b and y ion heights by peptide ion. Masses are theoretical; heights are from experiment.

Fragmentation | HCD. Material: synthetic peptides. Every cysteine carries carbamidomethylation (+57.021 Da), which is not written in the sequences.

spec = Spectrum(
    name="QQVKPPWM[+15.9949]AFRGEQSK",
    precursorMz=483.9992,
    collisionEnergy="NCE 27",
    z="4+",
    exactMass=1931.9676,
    data=[(147.11, 181, "y1"), (234.14, 43, "y2"), (246.13, 25, "y4 2+"), (257.12, 26, "b2"), (426.22, 48, "y7 2+"), (451.55, 62, "y11 3+"), (461.74, 199, "y8 2+"), (462.58, 84, "b11 3+"), (483.90, 687, "y12 3+"), (484.29, 1000, "b4"), (526.60, 555, "y13 3+"), (535.26, 213, "y9 2+"), (559.62, 51, "y14 3+"), (596.29, 151, "b15 3+"), (602.31, 47, "y15 3+"), (628.30, 143, "y10 2+"), (676.82, 209, "y11 2+"), (693.36, 90, "b11 2+"), (725.35, 573, "y12 2+")]
)

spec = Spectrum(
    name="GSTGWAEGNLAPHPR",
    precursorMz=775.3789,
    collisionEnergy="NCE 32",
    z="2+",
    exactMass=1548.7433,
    data=[(175.12, 44, "y1"), (272.17, 435, "y2"), (303.13, 58, "b4"), (409.23, 69, "y3"), (495.76, 11, "y9 2+"), (506.28, 776, "y4"), (531.28, 54, "y10 2+"), (560.25, 90, "b6"), (577.32, 395, "y5"), (624.32, 79, "y11 2+"), (652.83, 88, "y12 2+"), (689.29, 41, "b7"), (690.40, 150, "y6"), (703.35, 65, "y13 2+"), (804.45, 129, "y7"), (861.47, 752, "y8"), (990.51, 661, "y9"), (1061.55, 1000, "y10"), (1247.63, 108, "y11"), (1278.59, 77, "b13"), (1304.65, 97, "y12")]
)

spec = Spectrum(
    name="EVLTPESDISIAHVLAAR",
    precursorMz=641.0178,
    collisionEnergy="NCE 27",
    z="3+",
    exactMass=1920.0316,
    data=[(175.12, 17, "y1"), (229.12, 160, "b2"), (333.71, 5, "y6 2+"), (342.20, 62, "b3"), (430.28, 28, "y4"), (443.25, 54, "b4"), (469.28, 10, "y9 2+"), (525.82, 9, "y10 2+"), (529.35, 27, "y5"), (583.34, 6, "y11 2+"), (626.85, 61, "y12 2+"), (666.40, 41, "y6"), (691.38, 47, "y13 2+"), (737.44, 76, "y7"), (739.90, 1000, "y14 2+"), (790.43, 227, "y15 2+"), (838.45, 6, "b16 2+"), (846.97, 114, "y16 2+"), (850.53, 32, "y8"), (937.56, 56, "y9"), (1050.64, 9, "y10"), (1252.70, 20, "y12")]
)

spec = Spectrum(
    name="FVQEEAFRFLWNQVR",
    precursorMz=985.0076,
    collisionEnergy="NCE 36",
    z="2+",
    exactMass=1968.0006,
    data=[(175.12, 1000, "y1"), (247.14, 312, "b2"), (274.19, 159, "y2"), (375.20, 386, "b3"), (402.25, 119, "y3"), (504.25, 233, "b4"), (504.25, 233, "b8 2+"), (516.29, 269, "y4"), (559.81, 31, "y8 2+"), (633.29, 58, "b5"), (633.35, 24, "y9 2+"), (668.87, 592, "y10 2+"), (702.37, 489, "y5"), (704.33, 76, "b6"), (733.39, 575, "y11 2+"), (784.39, 29, "b12 2+"), (797.91, 101, "y12 2+"), (815.45, 334, "y6"), (848.42, 54, "b13 2+"), (861.94, 110, "y13 2+"), (911.47, 139, "y14 2+"), (962.52, 747, "y7"), (1007.49, 216, "b8"), (1118.62, 21, "y8"), (1154.56, 137, "b9"), (1267.65, 223, "b10"), (1453.73, 104, "b11"), (1567.77, 115, "b12")]
)